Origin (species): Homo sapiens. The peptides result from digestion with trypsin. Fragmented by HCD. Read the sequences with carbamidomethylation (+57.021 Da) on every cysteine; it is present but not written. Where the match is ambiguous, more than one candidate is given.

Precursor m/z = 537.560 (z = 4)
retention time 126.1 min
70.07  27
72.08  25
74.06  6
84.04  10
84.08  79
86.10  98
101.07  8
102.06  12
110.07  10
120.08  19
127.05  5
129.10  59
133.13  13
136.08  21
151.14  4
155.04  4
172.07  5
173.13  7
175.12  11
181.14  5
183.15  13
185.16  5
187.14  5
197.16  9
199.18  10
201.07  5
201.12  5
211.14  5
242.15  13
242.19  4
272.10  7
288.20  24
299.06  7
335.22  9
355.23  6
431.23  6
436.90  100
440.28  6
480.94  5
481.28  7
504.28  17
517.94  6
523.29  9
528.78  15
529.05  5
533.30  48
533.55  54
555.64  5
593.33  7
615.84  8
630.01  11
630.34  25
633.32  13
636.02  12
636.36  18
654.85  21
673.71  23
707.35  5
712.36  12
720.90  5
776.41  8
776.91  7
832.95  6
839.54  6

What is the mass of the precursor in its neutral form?
It is 2146.211 Da, since (m/z − 1.00728) × 4 gives that value.

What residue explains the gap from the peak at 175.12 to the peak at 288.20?
The difference is 113.08, which corresponds to leucine or isoleucine (L/I), residue mass 113.08.

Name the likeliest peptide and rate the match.
KLQLIKDYREKVESELR
Confidence: almost certain
Other possibilities: none

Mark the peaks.
  175.12 y1 +R
  288.20 y2 +L
  504.28 y4 +SE
  633.32 y5 +E
  654.85 y10++
  436.90 y10+++
  712.36 y11++ +D
  776.41 y12++ +K
  517.94 y12+++
  832.95 y13++ +I
  555.64 y13+++
  593.33 y14+++ +L
  636.02 y15+++ +Q
  673.71 y16+++ +L
  242.19 b2 +KL
  839.54 b7
  533.30 precursor-NH3++++
  242.15 int. LQ
  72.08 imm. V
  84.04 imm. E-H2O
  84.08 imm. K-NH3
  86.10 imm. L/I
  101.07 imm. Q
  102.06 imm. E
  136.08 imm. Y
  533.55 precursor-NH3++++ 13C
  636.36 y15+++ 13C

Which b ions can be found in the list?
b2 and b7.

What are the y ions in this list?
y1, y2, y4, y5, y10, y11, y12, y13, y14, y15 and y16.

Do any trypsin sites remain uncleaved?
4 (after K1, K6, R9 and K11).